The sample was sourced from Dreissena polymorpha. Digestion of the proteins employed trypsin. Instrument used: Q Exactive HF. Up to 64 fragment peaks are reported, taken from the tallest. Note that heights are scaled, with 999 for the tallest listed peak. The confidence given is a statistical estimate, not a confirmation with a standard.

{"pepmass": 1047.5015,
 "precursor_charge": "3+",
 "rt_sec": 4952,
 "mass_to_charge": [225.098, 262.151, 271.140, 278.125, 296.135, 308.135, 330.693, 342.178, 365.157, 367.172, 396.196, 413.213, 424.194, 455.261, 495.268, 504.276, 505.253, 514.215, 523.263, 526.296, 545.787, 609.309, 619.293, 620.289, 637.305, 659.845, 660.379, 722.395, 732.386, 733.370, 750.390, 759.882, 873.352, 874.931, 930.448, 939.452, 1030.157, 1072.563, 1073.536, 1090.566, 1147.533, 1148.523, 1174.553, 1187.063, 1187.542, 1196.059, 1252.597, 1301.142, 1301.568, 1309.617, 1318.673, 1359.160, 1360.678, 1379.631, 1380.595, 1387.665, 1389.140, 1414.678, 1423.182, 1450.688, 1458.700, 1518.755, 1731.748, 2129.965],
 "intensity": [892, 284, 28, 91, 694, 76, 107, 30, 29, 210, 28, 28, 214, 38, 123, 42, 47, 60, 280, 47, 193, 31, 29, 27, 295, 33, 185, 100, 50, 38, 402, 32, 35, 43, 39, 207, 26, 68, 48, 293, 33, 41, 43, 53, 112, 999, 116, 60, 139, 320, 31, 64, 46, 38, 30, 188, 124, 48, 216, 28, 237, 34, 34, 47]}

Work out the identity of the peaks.
- y21(2+), 1196.059
- b2, 225.098
- b3, 296.135
- b8, 750.390
- y23(2+), 1309.617
- b7, 637.305
- y9, 1090.566
- y2, 262.151
- b6, 523.263
- y27(2+), 1458.700
- y26(2+), 1423.182
- b5, 424.194
- b4, 367.172
- y16(2+), 939.452
- y9(2+), 545.787
- y25(2+), 1387.665
- y5, 660.379
- a6, 495.268
- y22(2+), 1252.597
- y21-NH3(2+), 1187.542
- y5(2+), 330.693
- a8, 722.395
- b3-H2O, 278.125
- y9-H2O, 1072.563
- y24(2+), 1359.160
- PAETD internal, 514.215
- b8-H2O, 732.386
- y9-NH3, 1073.536
- y26-NH3(2+), 1414.678
- b6-H2O, 505.253
- b23-H2O(2+), 1174.553
- y15(2+), 874.931
- y4, 504.276
- y16-H2O(2+), 930.448
- b8-NH3, 733.370
- y13, 1518.755
- y20(2+), 1147.533
- y11(2+), 659.845
- y13(2+), 759.882
- y11, 1318.673
- a7, 609.309
- AGVN internal, 342.178
- b7-H2O, 619.293
- a5, 396.196
- GVN internal, 271.140

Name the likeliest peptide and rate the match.
SHAAGVNIPAETDETEAEIDAMIDRLESR (confidence 99%)

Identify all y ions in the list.
y2, y4, y5, y9, y11, y13, y15, y16, y20, y21, y22, y23, y24, y25, y26 and y27.

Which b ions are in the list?
b2, b3, b4, b5, b6, b7 and b8.

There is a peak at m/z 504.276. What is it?
The peak at m/z 504.276 is assigned to y4, which represents the last 4 residues (LESR), charge 1+.

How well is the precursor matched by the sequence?
Since the calculated m/z is 1047.4982, the error works out to +3.1 ppm.